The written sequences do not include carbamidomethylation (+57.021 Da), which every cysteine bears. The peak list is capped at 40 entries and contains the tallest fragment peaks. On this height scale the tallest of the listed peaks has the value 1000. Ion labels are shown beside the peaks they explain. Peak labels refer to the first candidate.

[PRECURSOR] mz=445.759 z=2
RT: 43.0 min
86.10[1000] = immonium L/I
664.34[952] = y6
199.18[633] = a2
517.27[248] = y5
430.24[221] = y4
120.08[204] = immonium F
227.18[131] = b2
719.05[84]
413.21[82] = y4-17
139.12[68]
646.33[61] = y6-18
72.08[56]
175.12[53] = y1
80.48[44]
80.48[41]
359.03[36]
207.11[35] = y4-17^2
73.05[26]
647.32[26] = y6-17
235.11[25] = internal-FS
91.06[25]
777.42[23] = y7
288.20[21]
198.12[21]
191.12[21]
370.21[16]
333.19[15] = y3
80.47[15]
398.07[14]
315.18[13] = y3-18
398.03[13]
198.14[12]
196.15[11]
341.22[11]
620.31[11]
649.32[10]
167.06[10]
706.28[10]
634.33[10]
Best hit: LIFSPTGR (99%)
Modifications: none
Elemental formula: C41H67N11O11
Intensity explained: 86%
Cleavages seen: 6 of 7
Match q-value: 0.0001
Residues whose order the peaks leave open: T6-G7

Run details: Sample origin: Schistosoma mansoni. Adult worms perfused from mice at 45 days, fixed in RNAlater, microdissected; sonicated, RapiGest denaturation, reduction/alkylation, trypsin digestion; nano-LC-MS/MS DDA on Q Exactive HF, Orbitrap Fusion (CID/HCD) or Q Exactive (geLC). Sample conditions: material: esophageal fragment; time: adult, 45 days after mouse infection. Proteins were cut into peptides with trypsin.